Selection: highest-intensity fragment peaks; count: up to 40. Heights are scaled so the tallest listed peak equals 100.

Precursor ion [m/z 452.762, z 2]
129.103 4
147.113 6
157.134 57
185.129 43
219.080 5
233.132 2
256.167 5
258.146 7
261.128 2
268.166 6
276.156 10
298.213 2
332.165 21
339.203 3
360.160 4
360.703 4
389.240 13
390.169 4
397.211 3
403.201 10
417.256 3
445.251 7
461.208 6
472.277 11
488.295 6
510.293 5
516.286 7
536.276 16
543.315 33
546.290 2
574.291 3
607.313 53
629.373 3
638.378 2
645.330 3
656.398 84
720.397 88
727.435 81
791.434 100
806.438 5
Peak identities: 129.10 [y1-H2O], 147.11 [y1], 157.13 [a2], 185.13 [b2], 219.08 [int(AM[Oxidation])], 233.13 [int(M[Oxidation]I-CO)], 256.17 [int(ALA)], 258.15 [y2-H2O], 261.13 [int(M[Oxidation]I)], 276.16 [y2], 298.21 [b3], 332.17 [int(LAM[Oxidation])], 360.70 [y6²⁺], 389.24 [y3], 390.17 [int(M[Oxidation]IE)], 403.20 [int(ALAM[Oxidation])], 445.25 [int(LAM[Oxidation]I)], 461.21 [int(AM[Oxidation]IE)], 472.28 [y4-CH4SO], 516.29 [b5], 536.28 [y4], 543.32 [y5-CH4SO], 607.31 [y5], 629.37 [b6], 656.40 [y6-CH4SO], 720.40 [y6], 727.44 [y7-CH4SO], 791.43 [y7]
Match: IALAM[Oxidation]IEK, 0.99
Formula: C40H73N9O12S; Theoretical neutral mass: 903.5099 Da; Taxon: Staphylococcus aureus; Order taken from the database: none

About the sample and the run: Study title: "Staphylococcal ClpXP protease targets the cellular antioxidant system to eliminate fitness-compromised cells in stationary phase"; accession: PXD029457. Taxon: Staphylococcus aureus. Proteins were proteolysed with trypsin. Mass spectrometer used: Orbitrap Fusion Lumos.